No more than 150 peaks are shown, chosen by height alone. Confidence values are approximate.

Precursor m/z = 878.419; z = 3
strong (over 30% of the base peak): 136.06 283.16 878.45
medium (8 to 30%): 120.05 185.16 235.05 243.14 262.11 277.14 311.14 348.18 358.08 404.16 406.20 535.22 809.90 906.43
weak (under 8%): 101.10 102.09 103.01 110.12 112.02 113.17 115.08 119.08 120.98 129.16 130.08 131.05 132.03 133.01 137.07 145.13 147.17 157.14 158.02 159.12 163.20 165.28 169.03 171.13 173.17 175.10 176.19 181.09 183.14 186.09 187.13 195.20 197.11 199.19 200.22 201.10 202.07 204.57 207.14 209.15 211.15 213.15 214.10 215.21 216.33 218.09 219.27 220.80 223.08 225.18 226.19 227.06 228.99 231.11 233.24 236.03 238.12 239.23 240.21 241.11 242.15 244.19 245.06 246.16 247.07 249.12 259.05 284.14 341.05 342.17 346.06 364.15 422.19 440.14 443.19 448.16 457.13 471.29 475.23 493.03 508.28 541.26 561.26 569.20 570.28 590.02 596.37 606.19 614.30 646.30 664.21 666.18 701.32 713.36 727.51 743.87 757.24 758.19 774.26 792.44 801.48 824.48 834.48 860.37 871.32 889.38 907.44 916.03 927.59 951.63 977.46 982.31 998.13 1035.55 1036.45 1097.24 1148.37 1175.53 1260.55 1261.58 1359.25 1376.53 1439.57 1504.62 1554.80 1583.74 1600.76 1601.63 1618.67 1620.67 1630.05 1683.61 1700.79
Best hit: YFEEYALVNQDILENKESWDK
Chance of being right: 0.99
Mods: none
Molecular formula: C120H173N27O40
Explained intensity: 42%
Backbone bonds with an ion: 14 of 20
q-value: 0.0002
Residues the ladder does not order: Y1-F2, L7-V8, N9-D11, I12-E14
Interpreted peaks: y1 = 147.17 | y2 = 262.11 | y3 = 448.16 | y4 = 535.22 | y5 = 664.21 | y6 = 792.44 | y7 = 906.43 | y10 = 1261.58 | y13 = 1618.67 | y13 2+ = 809.90 | y15 2+ = 916.03 | y16 2+ = 951.63 | b2 = 311.14 | b3 = 440.14 | b4 = 569.20 | y1-H2O = 129.16 | y1-NH3 = 130.08 | y5-H2O = 646.30 | y6-H2O = 774.26 | y7-NH3 = 889.38 | b3-H2O = 422.19 | a2 = 283.16 | a4 = 541.26 | imm(F) = 120.05 | imm(Y) = 136.06 | imm(W) = 159.12 | y7 isotope = 907.44

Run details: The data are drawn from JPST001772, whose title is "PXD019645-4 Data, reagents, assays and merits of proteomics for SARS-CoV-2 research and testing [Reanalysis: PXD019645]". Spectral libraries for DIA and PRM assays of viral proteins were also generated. Cell lysates digested, fractionated, analysed by LC-MS/MS on an Orbitrap Fusion Lumos. For digestion, trypsin was used. MS instrument: Orbitrap Fusion Lumos. Expect fragment mass errors of up to 0.5 m/z.